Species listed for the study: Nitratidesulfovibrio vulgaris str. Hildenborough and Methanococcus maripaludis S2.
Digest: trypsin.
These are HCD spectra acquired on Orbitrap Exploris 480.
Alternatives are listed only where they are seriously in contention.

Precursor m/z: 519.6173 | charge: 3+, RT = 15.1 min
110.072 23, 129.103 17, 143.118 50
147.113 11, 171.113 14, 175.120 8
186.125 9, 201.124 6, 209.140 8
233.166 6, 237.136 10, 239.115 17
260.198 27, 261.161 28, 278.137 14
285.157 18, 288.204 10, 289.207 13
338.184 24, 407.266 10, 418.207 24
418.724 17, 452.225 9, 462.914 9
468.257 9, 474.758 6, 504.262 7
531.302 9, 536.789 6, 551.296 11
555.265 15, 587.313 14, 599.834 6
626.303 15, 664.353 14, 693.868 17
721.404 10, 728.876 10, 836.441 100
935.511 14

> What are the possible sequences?
GINVTHVPIAHGEGR
ID confidence: confident

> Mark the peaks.
110.072 (immonium H), 143.118 (a2), 171.113 (b2), 175.120 (y1), 201.124 (internal-VT), 209.140 (internal-HV-CO), 237.136 (internal-HV), 239.115 (internal-TH), 278.137 (y5^2), 285.157 (b3), 338.184 (internal-VTH), 418.207 (y4), 418.724 (y8^2), 452.225 (internal-NVTH), 462.914 (y13^3), 468.257 (y9^2), 536.789 (y10^2), 555.265 (y5), 587.313 (y11^2), 626.303 (y6), 693.868 (y13^2), 721.404 (b7), 836.441 (y8), 935.511 (y9)